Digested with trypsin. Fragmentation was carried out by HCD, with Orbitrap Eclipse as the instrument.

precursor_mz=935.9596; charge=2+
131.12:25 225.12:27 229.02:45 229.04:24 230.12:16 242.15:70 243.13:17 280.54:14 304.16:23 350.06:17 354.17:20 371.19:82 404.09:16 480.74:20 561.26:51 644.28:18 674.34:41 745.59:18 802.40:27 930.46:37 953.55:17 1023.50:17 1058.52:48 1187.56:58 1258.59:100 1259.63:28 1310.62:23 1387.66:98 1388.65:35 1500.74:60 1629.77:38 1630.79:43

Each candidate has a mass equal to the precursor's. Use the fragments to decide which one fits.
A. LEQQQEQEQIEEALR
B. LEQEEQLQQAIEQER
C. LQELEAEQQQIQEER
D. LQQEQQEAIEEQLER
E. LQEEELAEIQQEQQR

C

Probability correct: 99%
Fragment matches: 225.12 -> b2-NH3, 242.15 -> b2, 243.13 -> EL internal, 304.16 -> y2, 354.17 -> b3-NH3, 371.19 -> b3, 561.26 -> y4, 674.34 -> y5, 802.40 -> y6, 930.46 -> y7, 1058.52 -> y8, 1187.56 -> y9, 1258.59 -> y10, 1387.66 -> y11, 1500.74 -> y12, 1629.77 -> y13